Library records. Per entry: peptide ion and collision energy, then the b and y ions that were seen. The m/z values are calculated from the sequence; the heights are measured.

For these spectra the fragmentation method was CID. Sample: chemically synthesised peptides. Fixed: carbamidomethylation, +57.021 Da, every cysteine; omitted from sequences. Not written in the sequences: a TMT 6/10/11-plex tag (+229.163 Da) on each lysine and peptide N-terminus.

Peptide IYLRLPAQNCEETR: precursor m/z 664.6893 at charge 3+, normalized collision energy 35
pic 276.167 / 23.00 y2
pic 343.254 / 3.00 b1
pic 388.255 / 7.00 b4++
pic 405.209 / 4.00 y3
pic 444.797 / 1.00 b5++
pic 506.318 / 3.00 b2
pic 528.842 / 3.00 b7++
pic 534.252 / 1.00 y4
pic 552.741 / 5.00 y9++
pic 592.871 / 4.00 b8++
pic 609.283 / 1.00 y10++
pic 619.402 / 3.00 b3
pic 649.893 / 13.00 b9++
pic 687.333 / 1.00 y11++
pic 694.282 / 2.00 y5
pic 729.908 / 5.00 b10++
pic 775.503 / 1.00 b4
pic 794.429 / 25.00 b11++
pic 808.325 / 4.00 y6
pic 825.407 / 13.00 y13++
pic 858.951 / 100.00 b12++
pic 888.587 / 2.00 b5
pic 909.474 / 7.00 b13++
pic 936.384 / 2.00 y7
pic 1007.421 / 1.00 y8
pic 1104.474 / 4.00 y9
pic 1217.558 / 1.00 y10

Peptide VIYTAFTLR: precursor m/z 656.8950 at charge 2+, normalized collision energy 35
pic 288.203 / 2.00 y2
pic 329.239 / 48.00 b1
pic 389.251 / 4.00 y3
pic 442.323 / 32.01 b2
pic 536.319 / 5.00 y4
pic 605.386 / 17.00 b3
pic 607.356 / 11.00 y5
pic 706.434 / 22.00 b4
pic 708.404 / 22.00 y6
pic 777.471 / 47.00 b5
pic 871.467 / 58.01 y7
pic 924.539 / 30.00 b6
pic 984.551 / 100.00 y8
pic 1025.587 / 27.00 b7
pic 1138.671 / 5.00 b8

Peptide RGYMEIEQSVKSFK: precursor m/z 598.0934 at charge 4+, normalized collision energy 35
pic 222.150 / 3.51 b2++
pic 303.682 / 3.51 b3++
pic 369.202 / 12.28 b4++
pic 376.276 / 26.32 y1
pic 386.271 / 3.51 b1
pic 433.723 / 75.44 b5++
pic 443.293 / 1.75 b2
pic 484.321 / 49.12 y4++
pic 490.265 / 24.56 b6++
pic 508.645 / 5.26 y9+++
pic 523.344 / 21.06 y2
pic 533.855 / 35.08 y5++
pic 554.787 / 89.45 b7++
pic 577.371 / 100.00 y6++
pic 606.356 / 5.26 b3
pic 610.376 / 31.57 y3
pic 618.816 / 26.32 b8++
pic 623.010 / 12.28 b12+++
pic 641.400 / 75.44 y7++
pic 649.694 / 3.51 y12+++
pic 662.332 / 28.08 b9++
pic 668.701 / 5.26 y13+++
pic 672.033 / 12.28 b13+++
pic 705.922 / 77.20 y8++
pic 711.866 / 12.28 b10++
pic 737.397 / 7.02 b4
pic 762.464 / 45.61 y9++
pic 826.985 / 10.53 y10++
pic 866.439 / 14.04 b5
pic 890.495 / 3.51 b11++
pic 892.505 / 3.51 y11++
pic 934.011 / 1.75 b12++
pic 967.634 / 3.51 y4
pic 974.037 / 1.75 y12++
pic 979.523 / 7.02 b6
pic 1002.547 / 3.51 y13++
pic 1108.566 / 8.77 b7

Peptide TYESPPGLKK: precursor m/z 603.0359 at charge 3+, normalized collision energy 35
pic 331.218 / 21.88 b1
pic 367.270 / 9.38 y2++
pic 376.276 / 62.50 y1
pic 423.812 / 9.38 y3++
pic 494.281 / 15.62 b2
pic 500.850 / 34.38 y5++
pic 549.376 / 100.00 y6++
pic 592.892 / 93.75 y7++
pic 623.324 / 59.38 b3
pic 657.413 / 15.62 y8++
pic 710.356 / 59.38 b4
pic 716.416 / 34.38 b9++
pic 733.534 / 12.50 y2
pic 738.945 / 71.88 y9++
pic 807.409 / 15.62 b5
pic 846.618 / 6.25 y3
pic 903.639 / 12.50 y4
pic 904.461 / 6.25 b6
pic 961.483 / 6.25 b7
pic 1000.692 / 21.88 y5
pic 1074.567 / 3.12 b8
pic 1097.745 / 12.50 y6
pic 1184.777 / 3.12 y7